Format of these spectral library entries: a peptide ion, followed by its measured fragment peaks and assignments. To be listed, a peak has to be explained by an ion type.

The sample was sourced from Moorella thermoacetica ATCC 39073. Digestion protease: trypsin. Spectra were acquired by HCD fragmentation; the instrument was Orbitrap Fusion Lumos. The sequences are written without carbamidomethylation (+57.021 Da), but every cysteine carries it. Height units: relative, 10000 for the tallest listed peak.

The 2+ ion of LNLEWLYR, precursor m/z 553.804
136.076;2617 (immonium Y)
175.119;3081 (y1)
200.140;1509 (a2)
211.108;1705 (b2-NH3)
228.134;6335 (b2)
321.157;728 (y2-NH3)
338.183;1688 (y2)
341.220;1359 (b3)
451.267;2365 (y3)
637.347;10000 (y4)
766.390;7363 (y5)
879.474;9076 (y6)
976.489;887 (y7-NH3)
993.516;4509 (y7)
Estimated confidence: secure, 99%